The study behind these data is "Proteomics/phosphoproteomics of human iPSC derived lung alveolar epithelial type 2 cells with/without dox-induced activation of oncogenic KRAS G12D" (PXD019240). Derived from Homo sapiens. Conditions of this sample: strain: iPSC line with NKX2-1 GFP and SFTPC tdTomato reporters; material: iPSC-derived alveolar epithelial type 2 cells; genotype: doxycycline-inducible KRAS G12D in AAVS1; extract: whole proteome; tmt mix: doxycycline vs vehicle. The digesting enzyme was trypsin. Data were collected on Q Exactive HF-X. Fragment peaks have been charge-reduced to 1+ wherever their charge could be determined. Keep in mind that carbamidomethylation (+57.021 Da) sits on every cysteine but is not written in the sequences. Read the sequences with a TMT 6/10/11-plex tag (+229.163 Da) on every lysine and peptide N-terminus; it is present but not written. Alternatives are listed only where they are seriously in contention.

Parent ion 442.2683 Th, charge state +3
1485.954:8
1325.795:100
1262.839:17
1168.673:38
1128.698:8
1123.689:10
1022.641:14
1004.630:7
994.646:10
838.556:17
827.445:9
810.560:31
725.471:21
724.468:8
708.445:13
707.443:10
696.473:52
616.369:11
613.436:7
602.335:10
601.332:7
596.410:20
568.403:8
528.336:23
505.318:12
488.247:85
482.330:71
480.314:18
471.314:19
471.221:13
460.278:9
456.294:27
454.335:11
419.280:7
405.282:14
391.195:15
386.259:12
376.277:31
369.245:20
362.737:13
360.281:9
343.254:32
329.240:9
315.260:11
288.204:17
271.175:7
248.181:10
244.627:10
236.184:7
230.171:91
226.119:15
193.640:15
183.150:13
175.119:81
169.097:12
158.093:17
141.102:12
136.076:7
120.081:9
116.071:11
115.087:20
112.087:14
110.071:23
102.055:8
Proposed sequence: RLPQLPSER
Conf.: firm
Modifications: only the fixed ones | Monoisotopic mass: 1323.7826 Da | Error: +0.4 ppm | Bonds covered: 6 of 8 | Species: Homo sapiens | Order not fixed by the main ion series: L2-P3, S7-E8
Annotation: {"230.171": "tag ion", "488.247": "y4", "175.119": "y1", "482.330": "b2-NH3", "696.473": "a4", "596.410": "b3", "158.093": "y1-NH3", "391.195": "y3", "193.640": "b1²⁺", "112.087": "imm. R-NH3", "471.221": "y4-NH3", "362.737": "b4²⁺", "244.627": "y4²⁺", "707.443": "b4-NH3", "102.055": "imm. E", "724.468": "b4", "419.280": "b5²⁺", "601.332": "y5"}